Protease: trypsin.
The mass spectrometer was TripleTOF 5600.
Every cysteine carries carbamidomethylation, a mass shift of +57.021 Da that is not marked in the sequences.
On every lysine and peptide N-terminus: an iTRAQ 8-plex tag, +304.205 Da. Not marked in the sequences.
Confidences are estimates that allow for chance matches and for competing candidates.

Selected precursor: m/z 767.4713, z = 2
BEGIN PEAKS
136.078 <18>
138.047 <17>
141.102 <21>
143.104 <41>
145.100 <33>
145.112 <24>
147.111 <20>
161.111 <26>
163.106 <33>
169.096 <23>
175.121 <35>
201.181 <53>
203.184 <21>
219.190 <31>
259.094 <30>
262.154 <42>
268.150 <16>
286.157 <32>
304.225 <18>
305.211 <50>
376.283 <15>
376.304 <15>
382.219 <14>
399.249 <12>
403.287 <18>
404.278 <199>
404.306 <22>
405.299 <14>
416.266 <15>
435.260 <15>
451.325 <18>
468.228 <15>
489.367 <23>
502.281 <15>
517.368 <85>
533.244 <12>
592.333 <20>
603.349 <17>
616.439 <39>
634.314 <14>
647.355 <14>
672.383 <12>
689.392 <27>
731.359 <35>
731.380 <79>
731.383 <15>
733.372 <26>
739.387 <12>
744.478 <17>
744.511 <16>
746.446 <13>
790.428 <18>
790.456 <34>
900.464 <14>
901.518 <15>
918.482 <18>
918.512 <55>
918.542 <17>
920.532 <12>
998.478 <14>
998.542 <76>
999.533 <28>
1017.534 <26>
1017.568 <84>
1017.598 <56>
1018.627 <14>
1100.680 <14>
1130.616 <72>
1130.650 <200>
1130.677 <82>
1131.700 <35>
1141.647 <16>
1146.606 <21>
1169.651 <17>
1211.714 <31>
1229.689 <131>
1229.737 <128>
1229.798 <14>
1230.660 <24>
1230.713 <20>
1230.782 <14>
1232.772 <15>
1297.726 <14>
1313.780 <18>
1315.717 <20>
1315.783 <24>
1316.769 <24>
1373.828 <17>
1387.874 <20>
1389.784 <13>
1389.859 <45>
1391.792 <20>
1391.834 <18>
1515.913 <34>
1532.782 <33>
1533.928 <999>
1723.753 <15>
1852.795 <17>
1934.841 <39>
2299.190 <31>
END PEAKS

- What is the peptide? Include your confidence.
  VIVQTSSVIQR (confidence 99%)

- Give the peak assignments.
  175.121 -> y1 | 376.283 -> a1 | 404.278 -> b1 | 416.266 -> y3 | 489.367 -> a2 | 517.368 -> b2 | 616.439 -> b3 | 689.392 -> y6 | 744.478 -> b4 | 790.456 -> y7 | 918.512 -> y8 | 1017.568 -> y9 | 1100.680 -> b8-H2O | 1130.650 -> y10 | 1533.928 -> precursor